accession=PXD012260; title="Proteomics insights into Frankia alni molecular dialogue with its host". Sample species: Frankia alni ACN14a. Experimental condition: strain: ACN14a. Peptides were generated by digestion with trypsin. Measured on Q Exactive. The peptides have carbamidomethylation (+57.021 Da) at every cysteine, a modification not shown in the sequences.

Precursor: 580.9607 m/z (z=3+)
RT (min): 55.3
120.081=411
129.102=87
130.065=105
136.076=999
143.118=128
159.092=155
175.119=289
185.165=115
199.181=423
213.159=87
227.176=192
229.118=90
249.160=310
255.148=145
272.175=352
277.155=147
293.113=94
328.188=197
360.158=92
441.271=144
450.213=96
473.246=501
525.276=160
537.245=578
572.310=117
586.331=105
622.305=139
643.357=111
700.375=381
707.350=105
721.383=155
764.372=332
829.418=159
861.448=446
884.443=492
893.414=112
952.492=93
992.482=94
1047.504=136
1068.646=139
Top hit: LIVDLMYEGGISQM[Oxidation]R
Match confidence: 99%
PTMs: oxidation on M14
Molecular formula: C75H125N19O24S2
Monoisotopic mass: 1739.8586 Da
Explained intensity: 54%
Bond coverage: 8 of 14
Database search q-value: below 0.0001
Source protein: Ketol-acid reductoisomerase (NADP(+)) (ilvC, Q0RDI8)
Protein's organism: Frankia alni
Peaks accounted for:
ion	m/z
imm Y	136.076
y1	175.119
a2	199.181
b2	227.176
internal-IVD	328.188
internal-DLM	360.158
b4	441.271
y3	450.213
y4-CH4SO	473.246
y4	537.245
y5-CH4SO	586.331
y6-CH4SO	643.357
y7-CH4SO	700.375
y6	707.350
y7	764.372
y8-CH4SO	829.418
y8	893.414
y9-CH4SO	992.482